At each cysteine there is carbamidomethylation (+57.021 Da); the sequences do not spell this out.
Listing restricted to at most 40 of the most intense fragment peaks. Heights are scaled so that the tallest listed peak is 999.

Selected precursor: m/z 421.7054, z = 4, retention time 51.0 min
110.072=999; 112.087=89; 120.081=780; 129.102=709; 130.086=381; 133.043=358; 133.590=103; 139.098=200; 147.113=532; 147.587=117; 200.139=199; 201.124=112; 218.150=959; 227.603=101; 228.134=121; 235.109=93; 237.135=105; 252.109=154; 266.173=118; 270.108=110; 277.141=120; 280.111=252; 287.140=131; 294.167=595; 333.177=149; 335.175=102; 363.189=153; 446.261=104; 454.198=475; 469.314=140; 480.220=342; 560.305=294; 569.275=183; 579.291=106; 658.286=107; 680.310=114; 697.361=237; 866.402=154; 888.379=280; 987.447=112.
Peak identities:
y(1) +K: 147.113
y(2) +A: 218.150
y(3) +D: 333.177
y(4) +L: 446.261
y(5) +N: 560.305
y(6) +H: 697.361
b(2) +RH: 294.167
b(2)^2: 147.587
b(3) +C: 454.198
b(3)^2: 227.603
b(5) +FG: 658.286
b(7) +TE: 888.379
b(8) +V: 987.447
y(1)-H2O: 129.102
y(1)-NH3: 130.086
y(2)-H2O: 200.139
y(2)-NH3: 201.124
b(2)-NH3: 277.141
a(2): 266.173
NL internal: 228.134
VH internal: 237.135
HN internal: 252.109
EVHN internal: 480.220
imm. H: 110.072
imm. R-NH3: 112.087
imm. F: 120.081
imm. C(cam): 133.043
Shortlist: {"RHCFGTEVHNLDAK": 0.99}
Modified residues: only the fixed ones
Chemical formula: C71H110N24O22S
Bond coverage: 10 of 13
Protein: Fanconi anemia group J protein (BRIP1, Q9BX63)
Species: Homo sapiens
Precursor neutral mass: 1682.792 Da
Residues the ladder does not order: R1-H2, F4-G5, T6-E7

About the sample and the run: Sample origin: Homo sapiens. Conditions of this sample: strain: HEK293T; material: cells; method: Q Exactive, data-dependent MS/MS. Cleavage enzyme: trypsin. Fragmentation: HCD.